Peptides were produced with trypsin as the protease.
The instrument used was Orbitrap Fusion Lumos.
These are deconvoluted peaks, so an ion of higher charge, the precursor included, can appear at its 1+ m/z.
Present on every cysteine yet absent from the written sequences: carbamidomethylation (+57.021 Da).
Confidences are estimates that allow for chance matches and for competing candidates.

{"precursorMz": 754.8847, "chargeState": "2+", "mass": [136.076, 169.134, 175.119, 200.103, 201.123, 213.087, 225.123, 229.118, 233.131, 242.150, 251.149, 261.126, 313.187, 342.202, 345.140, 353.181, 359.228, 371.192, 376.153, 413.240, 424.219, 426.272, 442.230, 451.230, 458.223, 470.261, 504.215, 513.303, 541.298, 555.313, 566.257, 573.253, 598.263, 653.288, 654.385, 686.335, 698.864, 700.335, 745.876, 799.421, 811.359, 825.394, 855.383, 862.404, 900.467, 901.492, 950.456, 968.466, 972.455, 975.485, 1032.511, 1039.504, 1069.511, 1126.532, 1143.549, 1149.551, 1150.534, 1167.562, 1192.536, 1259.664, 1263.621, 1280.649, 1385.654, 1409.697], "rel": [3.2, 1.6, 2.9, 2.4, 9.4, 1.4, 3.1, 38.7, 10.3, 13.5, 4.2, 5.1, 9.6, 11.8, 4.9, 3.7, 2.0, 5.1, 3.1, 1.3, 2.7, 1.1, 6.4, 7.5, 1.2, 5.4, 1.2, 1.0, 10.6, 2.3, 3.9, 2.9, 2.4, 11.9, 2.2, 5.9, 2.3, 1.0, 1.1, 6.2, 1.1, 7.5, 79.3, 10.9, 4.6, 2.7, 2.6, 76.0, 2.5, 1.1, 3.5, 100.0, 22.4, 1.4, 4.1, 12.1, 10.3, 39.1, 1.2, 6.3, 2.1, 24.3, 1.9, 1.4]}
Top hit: VELQALTTSDFER
ID confidence: 99%
Modified residues: none | Elemental formula: C65H105N17O24 | Calculated monoisotopic mass: 1507.7518 Da | Error: +2.0 ppm | Matched intensity: 78% | Precursor neutral mass: 1507.755 Da | Order taken from the database: F11-E12
Fragment ions: 1039.504 y9, 855.383 y7, 968.466 y8, 1167.562 y10, 229.118 b2, 1280.649 y11, 242.150 internal LQ, 1149.551 y10-H2O, 653.288 y5, 342.202 b3, 541.298 b5, 1150.534 y10-NH3, 313.187 internal LQA, 201.123 a2, 451.230 y3, 442.230 internal ELQA, 470.261 b4, 371.192 internal ELQ, 566.257 y4, 353.181 internal ELQ-H2O, 175.119 y1, 950.456 y8-H2O, 200.103 internal QA, 654.385 b6, 1263.621 y11-NH3, 1409.697 y12, 426.272 internal LQAL, 745.876 precursor-H2O 2+, 513.303 a5